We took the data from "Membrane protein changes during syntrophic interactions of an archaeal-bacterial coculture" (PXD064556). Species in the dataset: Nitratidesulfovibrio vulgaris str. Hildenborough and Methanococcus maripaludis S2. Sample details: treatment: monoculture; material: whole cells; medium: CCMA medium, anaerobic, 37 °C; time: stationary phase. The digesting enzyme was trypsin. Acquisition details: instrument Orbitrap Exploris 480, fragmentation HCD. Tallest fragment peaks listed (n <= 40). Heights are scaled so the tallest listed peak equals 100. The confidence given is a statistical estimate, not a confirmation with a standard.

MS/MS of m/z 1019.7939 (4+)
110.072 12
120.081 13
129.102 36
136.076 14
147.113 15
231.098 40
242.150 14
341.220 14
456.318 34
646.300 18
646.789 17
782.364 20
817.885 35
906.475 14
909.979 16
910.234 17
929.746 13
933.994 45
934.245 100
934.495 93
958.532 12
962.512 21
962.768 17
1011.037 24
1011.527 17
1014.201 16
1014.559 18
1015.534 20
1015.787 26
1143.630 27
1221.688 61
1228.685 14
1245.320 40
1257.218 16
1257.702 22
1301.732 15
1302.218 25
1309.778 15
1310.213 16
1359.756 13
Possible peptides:
  TEIPHANDTSFGVGHAPLSTTEKIVLETEKLLNSDALK - 0.60
Marked peaks: imm H (110.07) | imm F (120.08) | y1-H2O (129.10) | y1 (147.11) | b2 (231.10) | int. LLN (341.22) | b15++ (782.36) | b16++ (817.89) | y35++++ (933.99) | y35++++ isotope (934.25) | y35++++ 2nd isotope (934.50) | precursor-NH3++++ (1015.53) | precursor-NH3++++ isotope (1015.79) | y22++ (1221.69) | y23++ (1257.22)